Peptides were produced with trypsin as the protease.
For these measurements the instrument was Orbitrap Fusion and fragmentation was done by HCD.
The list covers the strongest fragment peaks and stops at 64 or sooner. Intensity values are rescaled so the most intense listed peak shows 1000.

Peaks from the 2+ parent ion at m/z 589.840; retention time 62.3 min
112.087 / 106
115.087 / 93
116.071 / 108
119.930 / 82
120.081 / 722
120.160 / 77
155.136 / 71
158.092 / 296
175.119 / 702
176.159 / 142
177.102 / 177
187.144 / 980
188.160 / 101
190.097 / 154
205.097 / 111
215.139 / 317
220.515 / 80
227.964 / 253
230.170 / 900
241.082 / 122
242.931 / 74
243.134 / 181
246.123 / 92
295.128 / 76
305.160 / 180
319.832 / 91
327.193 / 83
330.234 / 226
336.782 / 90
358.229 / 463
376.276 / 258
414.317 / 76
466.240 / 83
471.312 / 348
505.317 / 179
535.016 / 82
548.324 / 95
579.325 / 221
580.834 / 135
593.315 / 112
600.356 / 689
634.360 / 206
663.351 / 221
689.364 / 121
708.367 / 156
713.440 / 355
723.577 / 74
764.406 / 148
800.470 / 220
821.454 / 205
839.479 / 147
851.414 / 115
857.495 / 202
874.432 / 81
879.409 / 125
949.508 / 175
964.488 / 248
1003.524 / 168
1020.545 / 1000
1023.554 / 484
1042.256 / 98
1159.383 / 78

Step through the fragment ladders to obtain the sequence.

With a charge of 2+, the precursor at m/z 589.840 amounts to 1177.665 Da as a neutral molecule.

y series, read from the C-terminus, starting from water plus a proton (19.018):
y1 175.119: +156.101 = R
y ion 466.240: +291.121 = a gap consistent with Q + Y
y ion 579.325: +113.085 = L/I
y ion 708.367: +129.042 = E
y ion 821.454: +113.087 = L/I
Last y ion to MH+: 357.22 = Q with the terminal +229.16

b series from the N-terminal end, starting value H+ (1.007):
b1 358.229: +357.222 = Q with the terminal +229.16
b2 471.312: +113.083 = L/I
b3 600.356: +129.044 = E
b4 713.440: +113.084 = L/I
b5 800.470: +87.030 = S
b6 857.495: +57.025 = G
MH+ minus water minus the last b ion: 303.17 = a gap consistent with F + R

The complement of y 175.119 lies 147.07 from b 857.495: F

Peptide: (tmt)-QLELSGFR | calculated mass: 1177.666 Da. The ladders do not distinguish L from I.

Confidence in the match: confident
Peak labels:
Imm-R-17 112.087
Imm-F 120.081
y1-17 158.092
y1 175.119
tag ion 230.170
y2-17 305.160
a1 330.234
b1 358.229
y4 466.240
b2 471.312
y5 579.325
precursor-18^2+ 580.834
b3 600.356
y6 708.367
b4 713.440
b5 800.470
y7 821.454
b6-18 839.479
b6 857.495